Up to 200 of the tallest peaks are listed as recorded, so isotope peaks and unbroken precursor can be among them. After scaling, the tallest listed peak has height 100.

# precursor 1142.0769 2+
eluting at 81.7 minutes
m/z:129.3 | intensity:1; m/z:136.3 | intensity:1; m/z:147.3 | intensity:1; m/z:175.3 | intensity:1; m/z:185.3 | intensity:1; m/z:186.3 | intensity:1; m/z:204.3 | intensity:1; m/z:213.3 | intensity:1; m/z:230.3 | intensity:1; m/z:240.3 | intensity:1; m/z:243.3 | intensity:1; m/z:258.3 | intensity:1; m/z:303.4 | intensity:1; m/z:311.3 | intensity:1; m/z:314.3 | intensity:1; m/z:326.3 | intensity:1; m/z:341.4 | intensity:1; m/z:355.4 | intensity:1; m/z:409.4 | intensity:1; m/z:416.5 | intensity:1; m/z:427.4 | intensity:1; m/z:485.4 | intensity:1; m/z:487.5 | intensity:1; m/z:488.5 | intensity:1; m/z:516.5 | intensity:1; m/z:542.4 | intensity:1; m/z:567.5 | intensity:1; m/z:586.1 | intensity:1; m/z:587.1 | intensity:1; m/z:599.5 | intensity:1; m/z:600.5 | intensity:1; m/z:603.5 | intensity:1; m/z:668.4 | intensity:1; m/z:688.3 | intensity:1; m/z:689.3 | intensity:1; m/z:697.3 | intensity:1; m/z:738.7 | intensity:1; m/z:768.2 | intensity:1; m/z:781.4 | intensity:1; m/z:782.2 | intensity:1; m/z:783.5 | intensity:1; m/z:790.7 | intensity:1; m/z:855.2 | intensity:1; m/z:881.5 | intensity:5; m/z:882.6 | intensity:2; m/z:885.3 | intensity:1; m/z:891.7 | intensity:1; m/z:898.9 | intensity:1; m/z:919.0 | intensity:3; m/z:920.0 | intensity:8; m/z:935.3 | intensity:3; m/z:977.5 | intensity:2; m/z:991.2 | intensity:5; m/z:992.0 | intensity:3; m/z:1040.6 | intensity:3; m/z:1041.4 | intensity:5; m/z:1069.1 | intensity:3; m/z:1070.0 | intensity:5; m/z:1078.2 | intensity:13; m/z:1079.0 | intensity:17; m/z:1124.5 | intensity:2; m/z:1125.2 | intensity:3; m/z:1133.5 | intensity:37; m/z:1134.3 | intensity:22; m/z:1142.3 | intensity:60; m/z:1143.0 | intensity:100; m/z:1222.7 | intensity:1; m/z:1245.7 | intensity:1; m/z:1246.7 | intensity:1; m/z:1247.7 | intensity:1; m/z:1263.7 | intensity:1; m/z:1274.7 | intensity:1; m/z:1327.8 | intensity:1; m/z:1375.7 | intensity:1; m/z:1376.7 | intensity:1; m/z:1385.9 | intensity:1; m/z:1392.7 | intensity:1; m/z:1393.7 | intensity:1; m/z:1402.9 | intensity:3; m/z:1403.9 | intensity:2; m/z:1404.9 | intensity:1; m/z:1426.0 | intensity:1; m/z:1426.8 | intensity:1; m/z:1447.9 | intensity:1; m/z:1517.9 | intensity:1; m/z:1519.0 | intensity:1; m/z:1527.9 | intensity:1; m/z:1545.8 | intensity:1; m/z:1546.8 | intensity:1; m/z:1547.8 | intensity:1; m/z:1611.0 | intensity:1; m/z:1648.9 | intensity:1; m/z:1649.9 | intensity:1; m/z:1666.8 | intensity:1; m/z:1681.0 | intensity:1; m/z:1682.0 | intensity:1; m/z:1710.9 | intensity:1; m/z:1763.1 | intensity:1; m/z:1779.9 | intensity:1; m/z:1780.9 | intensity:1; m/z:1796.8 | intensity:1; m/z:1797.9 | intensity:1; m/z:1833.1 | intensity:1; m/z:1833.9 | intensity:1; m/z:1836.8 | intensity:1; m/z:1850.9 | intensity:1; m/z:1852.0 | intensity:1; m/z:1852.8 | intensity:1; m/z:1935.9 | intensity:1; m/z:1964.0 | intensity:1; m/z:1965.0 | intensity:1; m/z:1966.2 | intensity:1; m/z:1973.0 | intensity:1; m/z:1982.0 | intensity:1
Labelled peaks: [(129.3, "y1-H2O"), (204.3, "y2"), (303.4, "y3"), (416.5, "y4"), (487.5, "y5"), (488.5, "y5 isotope"), (881.5, "b7"), (882.6, "b7 isotope"), (891.7, "y9"), (919.0, "y16++"), (991.2, "b17++"), (1040.6, "b18++"), (1402.9, "y13"), (1403.9, "y13 isotope")]
Rank 1: EMADRYDRLLETCSIALVGK
Match probability: 0.99
Other possibilities: nothing close
Elemental formula: C97H163N27O32S2; Monoisotopic mass: 2282.1399 Da; Precursor error: -0.3 ppm; Share of listed intensity explained: 8%; Backbone bonds with an ion: 7 of 19; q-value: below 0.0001; Organism: Homo sapiens; Stretches of unproven order: E1-D4, R5-D7, R8-E11, T12-I15, G19-K20

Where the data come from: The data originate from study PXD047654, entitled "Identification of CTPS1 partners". Biological source: Homo sapiens. Experimental condition: strain: HEK293T; material: cells; extract: GFP-Trap immunoprecipitate, on-bead tryptic digest. Proteins were cut into peptides with trypsin. Fragmentation was carried out by HCD, with Orbitrap Fusion as the instrument. Fragments were measured at unit resolution, so match them within 0.5 m/z.